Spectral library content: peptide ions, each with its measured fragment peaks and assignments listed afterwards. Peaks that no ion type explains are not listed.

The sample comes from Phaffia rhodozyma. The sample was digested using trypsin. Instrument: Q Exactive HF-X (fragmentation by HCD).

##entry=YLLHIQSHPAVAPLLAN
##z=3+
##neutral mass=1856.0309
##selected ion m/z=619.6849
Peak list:
110.071;0.07 "immonium H"
133.061;0.92 "y1"
136.076;0.07 "immonium Y"
169.097;0.07 "PA internal"
183.149;0.14 "PL-CO internal"
185.128;0.05 "LA internal"
187.071;0.28 "y2-NH3"
204.098;0.41 "y2"
211.144;0.13 "PL internal"
249.160;0.08 "a2"
268.165;0.06 "PAV internal"
277.154;0.09 "b2"
282.181;0.06 "APL internal"
324.228;0.07 "PLL internal"
329.181;0.04 "IQS internal"
339.202;0.07 "PAVA internal"
395.265;0.04 "APLL internal"
496.770;0.08 "b8++"
499.301;0.03 "a4"
527.298;0.06 "b4"
545.295;0.05 "b9++"
580.814;0.38 "b10++"
630.347;0.43 "b11++"
640.379;0.06 "b5"
665.866;1.00 "b12++"
714.394;0.18 "b13++"
768.436;0.04 "b6"
770.934;0.28 "b14++"
974.524;0.04 "b8-H2O"
992.530;0.16 "b8"
1259.693;0.06 "b11"
1330.726;0.13 "b12"
$$$$
Match probability: 0.99